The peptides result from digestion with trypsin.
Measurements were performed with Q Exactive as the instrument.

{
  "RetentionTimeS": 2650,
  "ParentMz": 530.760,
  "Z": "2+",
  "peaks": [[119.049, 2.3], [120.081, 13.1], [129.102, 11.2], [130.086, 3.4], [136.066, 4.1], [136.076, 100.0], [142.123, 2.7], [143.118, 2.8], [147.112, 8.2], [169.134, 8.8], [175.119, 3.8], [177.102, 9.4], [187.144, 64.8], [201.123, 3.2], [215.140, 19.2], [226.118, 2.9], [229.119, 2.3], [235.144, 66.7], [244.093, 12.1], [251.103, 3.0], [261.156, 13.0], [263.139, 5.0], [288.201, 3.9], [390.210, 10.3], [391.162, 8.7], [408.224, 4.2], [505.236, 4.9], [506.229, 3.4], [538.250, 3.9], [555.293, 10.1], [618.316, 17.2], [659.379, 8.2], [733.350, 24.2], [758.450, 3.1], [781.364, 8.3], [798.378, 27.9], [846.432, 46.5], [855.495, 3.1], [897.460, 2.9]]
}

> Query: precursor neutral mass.
With 1.00728 as the proton mass, (m/z − 1.00728) × 2 = 1059.505 Da.

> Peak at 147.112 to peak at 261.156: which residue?
Gap of 114.044 observed, consistent with residue mass 114.043 for asparagine (N).

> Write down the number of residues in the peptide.
Its length is 8 residues.

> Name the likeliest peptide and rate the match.
YVNEFFNK [99%]

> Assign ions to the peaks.
y(1) 147.112
y(2) 261.156
y(3) 408.224
y(4) 555.293
y(6) 798.378
b(2) 263.139
b(4) 506.229
y(1)-H2O 129.102
y(1)-NH3 130.086
a(2) 235.144
int. NE 244.093
int. NEF 391.162
immonium F 120.081
immonium Y 136.076
Likely interfering peptide: TLLDLDNTR/2 at m/z 530.79, with y(1) 175.119, b(2) 215.140, y(3) 390.210, y(4) 505.236, y(6) 733.350, y(7) 846.432